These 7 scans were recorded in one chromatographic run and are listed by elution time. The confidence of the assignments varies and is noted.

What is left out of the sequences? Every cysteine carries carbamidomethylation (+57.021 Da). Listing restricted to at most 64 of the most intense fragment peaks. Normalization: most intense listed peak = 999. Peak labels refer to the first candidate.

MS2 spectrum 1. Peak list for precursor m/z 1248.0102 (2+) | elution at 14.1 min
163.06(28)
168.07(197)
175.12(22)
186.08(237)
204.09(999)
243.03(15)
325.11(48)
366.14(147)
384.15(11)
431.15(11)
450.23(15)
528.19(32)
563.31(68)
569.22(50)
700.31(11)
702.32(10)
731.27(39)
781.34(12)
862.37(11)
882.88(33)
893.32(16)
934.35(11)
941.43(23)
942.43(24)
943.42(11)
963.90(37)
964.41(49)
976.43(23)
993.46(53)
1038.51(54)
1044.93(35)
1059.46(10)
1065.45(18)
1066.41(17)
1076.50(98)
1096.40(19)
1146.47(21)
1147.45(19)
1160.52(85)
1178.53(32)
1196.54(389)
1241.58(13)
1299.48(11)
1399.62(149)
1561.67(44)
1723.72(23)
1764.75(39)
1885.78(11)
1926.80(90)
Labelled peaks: 168.07 ox HexNAc-2H2O, 175.12 y1, 186.08 ox HexNAc-H2O, 204.09 ox HexNAc, 366.14 ox HexHexNAc, 431.15 b4, 450.23 y4, 528.19 ox Hex2HexNAc, 563.31 y5, 700.31 Y2++, 781.34 Y3++, 862.37 Y4++, 993.46 Y0, 1196.54 Y1, 1399.62 Y2, 1561.67 Y3, 1723.72 Y4, 1885.78 Y5
Potential peptides:
1. N[+1501.5553]NSDISSTR 90%
Elemental formula: C95H159N19O58
Explained intensity: 71%
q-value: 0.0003
Observed mass: 2494.006 Da

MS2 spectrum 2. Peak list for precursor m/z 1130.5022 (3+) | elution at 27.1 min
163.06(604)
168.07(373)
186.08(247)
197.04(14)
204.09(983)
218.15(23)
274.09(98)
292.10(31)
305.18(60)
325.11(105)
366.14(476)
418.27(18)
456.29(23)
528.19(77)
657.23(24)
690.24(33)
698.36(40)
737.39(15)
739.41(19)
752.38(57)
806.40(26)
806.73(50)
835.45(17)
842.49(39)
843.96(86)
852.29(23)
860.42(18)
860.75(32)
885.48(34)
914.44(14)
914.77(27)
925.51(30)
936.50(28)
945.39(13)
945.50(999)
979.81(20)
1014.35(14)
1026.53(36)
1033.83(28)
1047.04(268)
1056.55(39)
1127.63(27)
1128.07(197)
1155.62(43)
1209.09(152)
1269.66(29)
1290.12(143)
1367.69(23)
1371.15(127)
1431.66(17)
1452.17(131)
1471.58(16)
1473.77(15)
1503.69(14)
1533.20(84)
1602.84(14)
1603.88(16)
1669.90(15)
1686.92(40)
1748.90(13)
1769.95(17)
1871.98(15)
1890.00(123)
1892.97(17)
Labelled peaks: 168.07 ox HexNAc-2H2O, 186.08 ox HexNAc-H2O, 204.09 ox HexNAc, 218.15 y2, 305.18 y3, 366.14 ox HexHexNAc, 418.27 y4, 456.29 b4, 528.19 ox Hex2HexNAc, 698.36 Y2+++, 739.41 b7, 752.38 Y3+++, 806.40 Y4+++, 806.73 Y4+++ 13C, 843.96 Y0++, 860.42 Y5+++, 860.75 Y5+++ 13C, 925.51 b9, 945.50 Y1++, 1047.04 Y2++, 1056.55 b10, 1128.07 Y3++, 1155.62 b11, 1209.09 Y4++, 1269.66 b12, 1290.12 Y5++, 1686.92 Y0, 1890.00 Y1
Potential peptides:
1. VTVRPGESVMVNISAK, glycosylated (about 1703 Da of glycan, composition uncertain) 90%
Observed mass: 3388.485 Da

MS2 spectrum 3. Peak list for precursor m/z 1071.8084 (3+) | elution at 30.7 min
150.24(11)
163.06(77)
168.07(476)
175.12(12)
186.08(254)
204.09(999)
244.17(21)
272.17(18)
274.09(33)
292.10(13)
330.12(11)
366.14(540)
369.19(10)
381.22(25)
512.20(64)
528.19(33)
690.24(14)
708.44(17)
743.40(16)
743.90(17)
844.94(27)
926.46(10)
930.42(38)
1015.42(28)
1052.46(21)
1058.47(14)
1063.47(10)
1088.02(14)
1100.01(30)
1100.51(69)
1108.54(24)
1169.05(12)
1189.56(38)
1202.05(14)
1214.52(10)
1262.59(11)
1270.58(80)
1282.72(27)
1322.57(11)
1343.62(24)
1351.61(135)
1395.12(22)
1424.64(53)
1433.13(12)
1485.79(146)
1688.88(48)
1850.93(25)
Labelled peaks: 168.07 ox HexNAc-2H2O, 186.08 ox HexNAc-H2O, 204.09 ox HexNAc, 244.17 y2, 366.14 ox HexHexNAc, 381.22 y3, 512.20 ox HexHexNAcFuc, 528.19 ox Hex2HexNAc, 708.44 y6, 743.40 Y1++, 743.90 Y1++ 13C, 844.94 Y2++, 1088.02 Y5++, 1282.72 Y0, 1485.79 Y1, 1688.88 Y2, 1850.93 Y3
Potential peptides:
1. AEFNITLIHPK with an N-glycan of about 1931 Da, composition not settled 90%
Observed mass: 3212.403 Da

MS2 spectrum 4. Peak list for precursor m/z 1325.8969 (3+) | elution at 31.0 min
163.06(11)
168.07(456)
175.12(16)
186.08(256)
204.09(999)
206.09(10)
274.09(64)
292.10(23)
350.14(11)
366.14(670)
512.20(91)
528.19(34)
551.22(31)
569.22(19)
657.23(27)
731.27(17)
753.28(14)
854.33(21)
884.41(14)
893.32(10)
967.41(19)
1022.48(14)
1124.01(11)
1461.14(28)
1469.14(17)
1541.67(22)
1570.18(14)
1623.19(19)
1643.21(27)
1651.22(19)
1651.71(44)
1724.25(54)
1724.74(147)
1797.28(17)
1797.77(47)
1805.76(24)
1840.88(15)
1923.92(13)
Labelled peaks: 168.07 ox HexNAc-2H2O, 175.12 y1, 186.08 ox HexNAc-H2O, 204.09 ox HexNAc, 366.14 ox HexHexNAc, 512.20 ox HexHexNAcFuc, 528.19 ox Hex2HexNAc, 551.22 y4, 753.28 y6, 854.33 y7, 967.41 y8, 1022.48 Y1++, 1124.01 Y2++, 1840.88 Y0
Potential peptides:
1. YLPVNSSLLTSDCSER plus an N-glycan near 2134 Da; its composition is open, taking the precursor as the M+1 isotope peak 90%
Observed mass: 3974.669 Da

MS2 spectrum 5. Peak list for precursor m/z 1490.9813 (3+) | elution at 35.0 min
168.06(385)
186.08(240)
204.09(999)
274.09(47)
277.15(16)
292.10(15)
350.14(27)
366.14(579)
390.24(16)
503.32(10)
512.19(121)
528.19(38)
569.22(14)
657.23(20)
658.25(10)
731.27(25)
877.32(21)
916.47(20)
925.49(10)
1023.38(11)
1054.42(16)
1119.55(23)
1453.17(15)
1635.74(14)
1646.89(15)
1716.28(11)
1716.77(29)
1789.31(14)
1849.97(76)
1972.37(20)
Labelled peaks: 168.06 ox HexNAc-2H2O, 186.08 ox HexNAc-H2O, 204.09 ox HexNAc, 277.15 b2, 366.14 ox HexHexNAc, 390.24 b3, 503.32 b4, 512.19 ox HexHexNAcFuc, 528.19 ox Hex2HexNAc, 916.47 y9, 925.49 Y1++, 1646.89 Y0, 1849.97 Y1
Potential peptides:
1. YIIILDPAISGNETK, glycosylated (about 2823 Da of glycan, composition uncertain), taking the precursor as the M+1 isotope peak 90%
Observed mass: 4469.922 Da

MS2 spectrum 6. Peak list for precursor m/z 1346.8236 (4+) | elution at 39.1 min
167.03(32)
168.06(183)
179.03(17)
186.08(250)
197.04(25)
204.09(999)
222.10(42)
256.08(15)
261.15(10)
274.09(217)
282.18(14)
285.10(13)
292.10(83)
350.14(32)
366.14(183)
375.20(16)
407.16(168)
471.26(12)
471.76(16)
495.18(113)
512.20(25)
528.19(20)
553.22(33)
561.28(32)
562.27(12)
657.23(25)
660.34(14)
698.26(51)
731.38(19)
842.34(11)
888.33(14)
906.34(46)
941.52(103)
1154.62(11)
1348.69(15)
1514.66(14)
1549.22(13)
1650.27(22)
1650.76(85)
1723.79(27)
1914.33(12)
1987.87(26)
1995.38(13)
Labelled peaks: none
Potential peptides: unassigned
Observed mass: 5383.265 Da

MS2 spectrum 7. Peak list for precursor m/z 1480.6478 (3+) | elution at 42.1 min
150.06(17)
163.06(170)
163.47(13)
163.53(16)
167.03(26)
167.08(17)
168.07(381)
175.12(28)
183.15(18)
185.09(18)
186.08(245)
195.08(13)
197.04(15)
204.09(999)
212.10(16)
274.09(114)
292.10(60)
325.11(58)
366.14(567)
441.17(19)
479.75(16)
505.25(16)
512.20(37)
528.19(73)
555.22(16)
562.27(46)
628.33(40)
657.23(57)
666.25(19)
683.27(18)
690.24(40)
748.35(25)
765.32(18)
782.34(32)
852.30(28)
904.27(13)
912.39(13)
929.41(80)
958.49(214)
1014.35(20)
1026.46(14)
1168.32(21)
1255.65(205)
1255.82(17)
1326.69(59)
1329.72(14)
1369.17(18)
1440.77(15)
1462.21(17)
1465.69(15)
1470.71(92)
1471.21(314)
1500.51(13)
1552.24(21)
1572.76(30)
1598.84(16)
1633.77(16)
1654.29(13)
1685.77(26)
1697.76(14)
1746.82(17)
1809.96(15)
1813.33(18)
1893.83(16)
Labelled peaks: 167.08 int. PS-H2O, 168.07 ox HexNAc-2H2O, 175.12 y1, 185.09 int. PS, 186.08 ox HexNAc-H2O, 195.08 b2-NH3, 204.09 ox HexNAc, 212.10 b2, 366.14 ox HexHexNAc, 441.17 int. PNND, 479.75 y8++, 505.25 y4, 528.19 ox Hex2HexNAc, 555.22 b5, 562.27 y5, 628.33 y11++, 666.25 b6-NH3, 683.27 b6, 748.35 y6, 765.32 b7-NH3, 782.34 b7, 912.39 b8-NH3, 929.41 b8, 958.49 y8, 1026.46 b9, 1255.65 y11, 1326.69 y12, 1369.17 Y0++, 1470.71 Y1++, 1471.21 Y1++ 13C
Potential peptides:
1. NPNNDQVFPNGTLAPSIPIWGGSWR with an N-glycan of about 1703 Da, composition not settled 90%
Observed mass: 4438.922 Da

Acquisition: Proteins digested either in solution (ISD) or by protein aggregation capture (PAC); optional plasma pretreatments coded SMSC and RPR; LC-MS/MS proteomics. Digestion: trypsin. Peptides were fragmented with HCD.